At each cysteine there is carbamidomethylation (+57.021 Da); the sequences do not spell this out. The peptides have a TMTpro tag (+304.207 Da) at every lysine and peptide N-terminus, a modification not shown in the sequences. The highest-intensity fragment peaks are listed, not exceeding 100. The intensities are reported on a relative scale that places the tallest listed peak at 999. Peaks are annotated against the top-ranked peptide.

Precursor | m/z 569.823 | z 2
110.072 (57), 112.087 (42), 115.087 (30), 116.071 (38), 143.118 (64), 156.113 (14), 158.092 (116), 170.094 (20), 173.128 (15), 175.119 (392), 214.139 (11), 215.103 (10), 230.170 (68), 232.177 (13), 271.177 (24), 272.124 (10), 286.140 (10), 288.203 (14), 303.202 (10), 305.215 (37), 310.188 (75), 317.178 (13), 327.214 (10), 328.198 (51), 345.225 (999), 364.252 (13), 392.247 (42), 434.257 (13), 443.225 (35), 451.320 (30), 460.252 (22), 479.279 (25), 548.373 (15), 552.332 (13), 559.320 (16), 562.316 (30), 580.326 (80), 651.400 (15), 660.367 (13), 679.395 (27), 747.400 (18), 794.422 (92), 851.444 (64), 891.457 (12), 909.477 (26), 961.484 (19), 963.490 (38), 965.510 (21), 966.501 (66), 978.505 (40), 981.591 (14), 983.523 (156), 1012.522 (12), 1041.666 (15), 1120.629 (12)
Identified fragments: {"y1": 175.119, "y2": 288.203, "y3": 345.225, "y4": 460.252, "y5": 559.320, "y6": 660.367, "y7": 747.400, "b1": 392.247, "b2": 479.279, "b3": 580.326, "b4": 679.395, "b5": 794.422, "b6": 851.444, "y1-NH3": 158.092, "y2-NH3": 271.177, "y3-H2O": 327.214, "y3-NH3": 328.198, "y4-NH3": 443.225, "b3-H2O": 562.316, "a1": 364.252, "a3": 552.332, "a4": 651.400, "internal VD": 215.103, "internal VDG": 272.124, "internal DGL": 286.140, "imm(R-NH3)": 112.087, "cleaved tag": 305.215}
Proposed peptide: SSTVDGLR 99%
Modifications: only the fixed ones; Share of listed intensity explained: 71%; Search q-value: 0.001; Precursor neutral mass: 1137.631 Da

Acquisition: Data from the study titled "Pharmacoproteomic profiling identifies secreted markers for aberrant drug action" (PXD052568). Sample from Homo sapiens. Recorded for this sample: strain: HepaRG. The sample was digested using trypsin.